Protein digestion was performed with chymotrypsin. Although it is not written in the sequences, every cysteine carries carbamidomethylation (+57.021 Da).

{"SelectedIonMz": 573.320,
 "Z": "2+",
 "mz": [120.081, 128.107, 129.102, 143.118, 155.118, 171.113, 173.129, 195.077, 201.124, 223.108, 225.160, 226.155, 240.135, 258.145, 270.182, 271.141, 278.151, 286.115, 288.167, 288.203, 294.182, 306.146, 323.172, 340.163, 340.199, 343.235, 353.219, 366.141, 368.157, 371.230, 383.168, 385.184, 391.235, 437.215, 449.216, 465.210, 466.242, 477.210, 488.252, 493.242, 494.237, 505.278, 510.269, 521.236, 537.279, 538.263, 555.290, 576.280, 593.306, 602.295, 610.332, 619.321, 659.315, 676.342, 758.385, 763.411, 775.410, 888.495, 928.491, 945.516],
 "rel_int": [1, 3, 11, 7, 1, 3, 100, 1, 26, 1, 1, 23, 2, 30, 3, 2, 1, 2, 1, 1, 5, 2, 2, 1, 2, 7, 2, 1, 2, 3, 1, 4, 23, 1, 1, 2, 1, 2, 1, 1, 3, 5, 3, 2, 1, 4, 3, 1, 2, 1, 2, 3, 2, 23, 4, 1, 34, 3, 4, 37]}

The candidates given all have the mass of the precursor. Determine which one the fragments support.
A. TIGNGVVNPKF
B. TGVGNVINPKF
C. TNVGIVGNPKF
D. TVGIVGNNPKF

Answer: D
The number of matched b and y ions is 3 for A, 5 for B, 3 for C and 11 for D.

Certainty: secure, 99%
Peak identities: y2 at 294.182, y3 at 391.235, y4 at 505.278, y5 at 619.321, y6 at 676.342, y7 at 775.410, y8 at 888.495, y9 at 945.516, b2 at 201.124, b3 at 258.145, b4 at 371.230, y4-NH3 at 488.252, y5-NH3 at 602.295, y6-NH3 at 659.315, y7-NH3 at 758.385, y9-NH3 at 928.491, b3-H2O at 240.135, b4-H2O at 353.219, a2 at 173.129, a4 at 343.235, internal GI-CO at 143.118, internal GI at 171.113, internal PK at 226.155, internal VGI at 270.182, internal VGN at 271.141, internal GNN at 286.115, internal NPK at 340.199, internal GNNP at 383.168, internal VGNN at 385.184, imm F at 120.081